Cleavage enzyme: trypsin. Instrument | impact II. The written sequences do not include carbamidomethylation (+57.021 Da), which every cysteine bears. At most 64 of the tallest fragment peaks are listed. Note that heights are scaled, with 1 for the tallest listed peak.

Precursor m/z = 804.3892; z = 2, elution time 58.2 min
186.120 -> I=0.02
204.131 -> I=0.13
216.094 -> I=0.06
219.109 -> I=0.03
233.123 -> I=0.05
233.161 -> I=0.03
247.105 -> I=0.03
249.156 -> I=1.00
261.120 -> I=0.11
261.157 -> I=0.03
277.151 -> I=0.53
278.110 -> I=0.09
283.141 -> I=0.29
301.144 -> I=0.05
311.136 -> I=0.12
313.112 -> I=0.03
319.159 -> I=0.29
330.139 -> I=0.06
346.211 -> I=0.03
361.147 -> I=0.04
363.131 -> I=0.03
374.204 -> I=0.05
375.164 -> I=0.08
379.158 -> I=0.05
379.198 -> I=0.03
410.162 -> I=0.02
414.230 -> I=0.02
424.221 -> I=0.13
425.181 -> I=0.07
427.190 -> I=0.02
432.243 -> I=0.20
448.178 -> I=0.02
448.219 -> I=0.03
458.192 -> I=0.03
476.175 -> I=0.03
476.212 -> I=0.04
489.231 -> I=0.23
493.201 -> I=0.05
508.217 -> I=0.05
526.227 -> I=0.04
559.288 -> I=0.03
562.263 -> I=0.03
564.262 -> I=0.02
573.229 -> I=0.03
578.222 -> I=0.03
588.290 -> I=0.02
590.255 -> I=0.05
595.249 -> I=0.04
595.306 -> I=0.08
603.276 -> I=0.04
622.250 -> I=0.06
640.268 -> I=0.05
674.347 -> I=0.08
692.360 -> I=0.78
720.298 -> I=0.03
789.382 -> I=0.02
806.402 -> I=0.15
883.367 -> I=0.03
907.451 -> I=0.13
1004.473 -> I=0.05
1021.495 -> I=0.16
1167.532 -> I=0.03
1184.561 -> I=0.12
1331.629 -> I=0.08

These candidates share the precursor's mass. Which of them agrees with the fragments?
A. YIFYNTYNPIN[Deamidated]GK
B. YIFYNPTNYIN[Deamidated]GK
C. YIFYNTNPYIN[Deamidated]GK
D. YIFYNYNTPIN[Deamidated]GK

Chosen: C (YIFYNTNPYIN[Deamidated]GK). Count the b and y ions that match: 10 for A, 10 for B, 12 for C and 9 for D.

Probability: 0.99
Labelled peaks: 204.131 = y2+ | 249.156 = a2+ | 261.157 = internal-IF | 277.151 = b2+ | 278.110 = internal-YN | 283.141 = internal-FY-CO | 311.136 = internal-FY | 319.159 = y3+ | 330.139 = internal-NTN | 361.147 = internal-YNT-H2O | 374.204 = internal-PYI | 375.164 = internal-NPY | 379.158 = internal-YNT | 414.230 = y4-H2O+ | 424.221 = b3+ | 425.181 = internal-FYN | 427.190 = internal-NTNP | 432.243 = y4+ | 476.212 = internal-TNPY | 489.231 = internal-PYIN[Deamidated] | 493.201 = internal-YNTN | 526.227 = internal-FYNT | 595.306 = y5+ | 692.360 = y6+ | 789.382 = y7-NH3+ | 806.402 = y7+ | 907.451 = y8+ | 1004.473 = y9-NH3+ | 1021.495 = y9+ | 1167.532 = y10-NH3+ | 1184.561 = y10+ | 1331.629 = y11+